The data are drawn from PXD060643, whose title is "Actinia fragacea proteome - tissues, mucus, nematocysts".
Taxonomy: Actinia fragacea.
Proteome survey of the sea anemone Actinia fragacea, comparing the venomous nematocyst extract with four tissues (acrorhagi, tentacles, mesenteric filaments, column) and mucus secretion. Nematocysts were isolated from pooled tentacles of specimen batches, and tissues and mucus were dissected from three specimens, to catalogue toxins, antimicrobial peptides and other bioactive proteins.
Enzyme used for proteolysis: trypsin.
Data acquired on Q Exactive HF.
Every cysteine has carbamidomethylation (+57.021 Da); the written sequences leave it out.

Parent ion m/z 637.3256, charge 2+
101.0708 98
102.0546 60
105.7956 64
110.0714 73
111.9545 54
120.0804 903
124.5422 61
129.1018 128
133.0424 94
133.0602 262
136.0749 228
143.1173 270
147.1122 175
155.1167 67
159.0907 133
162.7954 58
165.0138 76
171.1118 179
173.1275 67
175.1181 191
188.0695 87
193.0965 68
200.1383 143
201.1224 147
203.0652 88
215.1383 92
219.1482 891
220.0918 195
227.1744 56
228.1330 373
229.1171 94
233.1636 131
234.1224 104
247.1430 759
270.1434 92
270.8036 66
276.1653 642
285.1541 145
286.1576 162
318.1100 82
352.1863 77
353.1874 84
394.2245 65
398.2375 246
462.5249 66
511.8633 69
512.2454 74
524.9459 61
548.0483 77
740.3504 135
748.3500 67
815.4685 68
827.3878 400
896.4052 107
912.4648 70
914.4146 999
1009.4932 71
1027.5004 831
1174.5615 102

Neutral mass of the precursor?
1272.637 Da, found by subtracting 1.00728 from the m/z and multiplying the difference by 2.

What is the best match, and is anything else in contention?
VFLSSTFTDTR [0.99]

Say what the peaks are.
914.4146  y_8
120.0804  F immonium
219.1482  a_2
1027.5004  y_9
247.1430  b_2
276.1653  y_2
827.3878  y_7
175.1181  y_1
201.1224  int LS
740.3504  y_6
896.4052  y_8-H2O
1174.5615  y_10
1009.4932  y_9-H2O
173.1275  int LS-CO